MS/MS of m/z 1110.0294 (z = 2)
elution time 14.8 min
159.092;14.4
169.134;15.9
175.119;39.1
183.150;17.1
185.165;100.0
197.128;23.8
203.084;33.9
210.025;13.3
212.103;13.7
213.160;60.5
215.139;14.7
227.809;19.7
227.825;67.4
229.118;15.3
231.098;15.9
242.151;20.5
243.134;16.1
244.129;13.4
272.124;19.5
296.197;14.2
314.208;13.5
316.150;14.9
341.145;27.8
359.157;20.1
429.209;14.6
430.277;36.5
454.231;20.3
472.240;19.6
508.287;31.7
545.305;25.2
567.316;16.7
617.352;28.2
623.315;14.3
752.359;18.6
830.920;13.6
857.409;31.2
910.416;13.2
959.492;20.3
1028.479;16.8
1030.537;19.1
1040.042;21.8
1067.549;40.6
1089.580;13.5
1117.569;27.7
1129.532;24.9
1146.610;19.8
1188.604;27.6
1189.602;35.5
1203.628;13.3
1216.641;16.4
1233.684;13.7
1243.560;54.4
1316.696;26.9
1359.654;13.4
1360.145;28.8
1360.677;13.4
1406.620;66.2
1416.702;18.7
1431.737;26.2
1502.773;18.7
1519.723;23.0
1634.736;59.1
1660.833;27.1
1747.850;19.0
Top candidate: GATELLDLYNTFEEDFVSR [very high, 99%]
Elemental formula: C99H147N23O35; Monoisotopic mass: 2218.0430 Da; Mass error: +0.6 ppm; Backbone bonds with an ion: 11 of 18
Matched peaks: y1 = 175.119, b3-H2O = 212.103, b4-H2O = 341.145, b4 = 359.157, b5-H2O = 454.231, b5 = 472.240, y4 = 508.287, b6-H2O = 567.316, y5 = 623.315, y6 = 752.359, y8 = 1028.479, y10 = 1243.560, y11 = 1406.620, y12 = 1519.723, y13 = 1634.736

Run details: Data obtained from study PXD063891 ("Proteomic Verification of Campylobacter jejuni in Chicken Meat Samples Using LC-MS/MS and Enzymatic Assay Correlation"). Colonies lysed in urea or SDS loading buffer with heat, short SDS-PAGE stacking into one band, in-gel trypsin digestion, desalting; nanoLC C18 20-min gradient, Orbitrap Exploris 240 positive mode DDA. Sample details: material: bacterial colonies isolated from retail chicken meat; medium: selective agar, microaerobic, 37 °C; extract: whole-cell lysate, in-gel trypsin digest. Protein cleavage by trypsin. Spectra from Orbitrap Exploris 240.